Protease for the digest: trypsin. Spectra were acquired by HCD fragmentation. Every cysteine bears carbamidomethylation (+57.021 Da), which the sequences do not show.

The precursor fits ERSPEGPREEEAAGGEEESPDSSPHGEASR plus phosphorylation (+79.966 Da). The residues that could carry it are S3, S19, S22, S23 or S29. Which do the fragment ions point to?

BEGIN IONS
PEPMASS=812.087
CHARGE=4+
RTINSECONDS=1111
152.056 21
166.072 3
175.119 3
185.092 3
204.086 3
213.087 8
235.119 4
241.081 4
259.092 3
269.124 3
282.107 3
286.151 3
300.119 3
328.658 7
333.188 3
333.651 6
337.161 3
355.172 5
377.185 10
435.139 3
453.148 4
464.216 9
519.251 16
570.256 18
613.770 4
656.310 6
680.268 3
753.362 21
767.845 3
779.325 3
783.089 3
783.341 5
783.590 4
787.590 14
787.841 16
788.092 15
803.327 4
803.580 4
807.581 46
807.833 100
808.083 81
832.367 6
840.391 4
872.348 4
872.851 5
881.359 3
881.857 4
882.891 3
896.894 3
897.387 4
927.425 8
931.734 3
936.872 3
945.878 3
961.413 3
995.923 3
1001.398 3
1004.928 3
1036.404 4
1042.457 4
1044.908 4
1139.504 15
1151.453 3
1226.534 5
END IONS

Ion(s) b3 at 453.148, y12²⁺ at 613.770 and y12 at 1226.534: match for S3, no match for S19. y9²⁺ at 464.216, y11²⁺ at 570.256 and y11 at 1139.504 will fit S3 but will not fit S22. Evidence: y9²⁺ at 464.216, y11²⁺ at 570.256 and y11 at 1139.504. Fits S3. Does not fit S23. The modification lies on S3, hence ERS[Phospho]PEGPREEEAAGGEEESPDSSPHGEASR.

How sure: 98%
Peak labels:
m/z 175.12: y1
m/z 185.09: internal SP
m/z 213.09: internal PD
m/z 235.12: internal PH
m/z 241.08: internal EE-H2O
m/z 259.09: internal EE
m/z 269.12: b2-NH3
m/z 282.11: internal SPD-H2O
m/z 286.15: b2
m/z 300.12: internal SPD
m/z 328.66: y6²⁺
m/z 333.19: y3
m/z 355.17: b3-H3PO4
m/z 377.19: y7²⁺
m/z 435.14: b3-H2O
m/z 453.15: b3
m/z 464.22: y9²⁺
m/z 519.25: y5
m/z 570.26: y11²⁺
m/z 613.77: y12²⁺
m/z 656.31: y6
m/z 680.27: b11-NH3²⁺
m/z 753.36: y7
m/z 767.85: b15-H3PO4²⁺
m/z 779.33: b14-H2O²⁺
m/z 787.59: prec-H3PO4⁴⁺
m/z 787.84: prec-H3PO4⁴⁺ 13C
m/z 788.09: prec-H3PO4⁴⁺ 13C2
m/z 807.58: prec-H2O⁴⁺
m/z 807.83: prec-NH3⁴⁺
m/z 808.08: prec-NH3⁴⁺ 13C
m/z 832.37: b16-H3PO4²⁺
m/z 840.39: y8
m/z 872.35: b16-H2O²⁺
m/z 872.85: b16-H2O²⁺ 13C
m/z 881.36: b16²⁺
m/z 881.86: b16²⁺ 13C
m/z 896.89: b17-H3PO4²⁺
m/z 927.43: y9
m/z 931.73: y27³⁺
m/z 936.87: b17-H2O²⁺
m/z 945.88: b17²⁺
m/z 961.41: b18-H3PO4²⁺
m/z 1001.40: b18-H2O²⁺
m/z 1004.93: b19-H3PO4²⁺
m/z 1042.46: y10
m/z 1044.91: b19-H2O²⁺
m/z 1139.50: y11
m/z 1226.53: y12